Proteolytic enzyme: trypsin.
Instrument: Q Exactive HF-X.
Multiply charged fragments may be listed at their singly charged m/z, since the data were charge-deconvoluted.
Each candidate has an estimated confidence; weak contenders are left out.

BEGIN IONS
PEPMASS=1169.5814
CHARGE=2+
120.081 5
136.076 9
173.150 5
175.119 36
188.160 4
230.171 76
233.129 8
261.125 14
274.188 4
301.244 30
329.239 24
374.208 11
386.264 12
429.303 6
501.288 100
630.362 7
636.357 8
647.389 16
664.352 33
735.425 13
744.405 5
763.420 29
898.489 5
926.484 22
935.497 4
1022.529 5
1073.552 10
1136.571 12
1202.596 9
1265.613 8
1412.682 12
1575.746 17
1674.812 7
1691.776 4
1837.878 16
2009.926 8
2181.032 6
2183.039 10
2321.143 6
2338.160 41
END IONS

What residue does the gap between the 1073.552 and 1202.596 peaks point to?
Taking the difference yields 129.044, in agreement with glutamate (E), residue mass 129.043.

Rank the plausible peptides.
1. [TMT6plex]-VGDYVYFENSSSNPYLVR (prob. 99%)

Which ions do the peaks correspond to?
120.081 immonium F, 136.076 immonium Y, 175.119 y1, 230.171 cleaved tag, 233.129 internal-PY-CO, 261.125 internal-PY, 274.188 y2, 301.244 a1, 329.239 b1, 374.208 internal-PYL, 386.264 b2, 501.288 b3, 630.362 y5-NH3, 636.357 a4, 647.389 y5, 664.352 b4, 735.425 a5, 744.405 y6-NH3, 763.420 b5, 898.489 a6, 926.484 b6, 935.497 y8, 1022.529 y9, 1073.552 b7, 1136.571 y10, 1202.596 b8, 1265.613 y11, 1412.682 y12, 1575.746 y13, 1674.812 y14, 1691.776 b13, 1837.878 y15, 2009.926 y17, 2338.160 prec

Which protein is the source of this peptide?
Metastasis-associated protein MTA2 (MTA2, O94776), residues 8 to 25.

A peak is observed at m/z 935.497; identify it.
The ion y8 accounts for m/z 935.497: the last 8 residues (SSNPYLVR), charge 1+.

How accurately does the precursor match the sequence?
The calculated m/z is 1169.5813, so the error is +0.1 ppm.

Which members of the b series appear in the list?
b1, b2, b3, b4, b5, b6, b7, b8 and b13.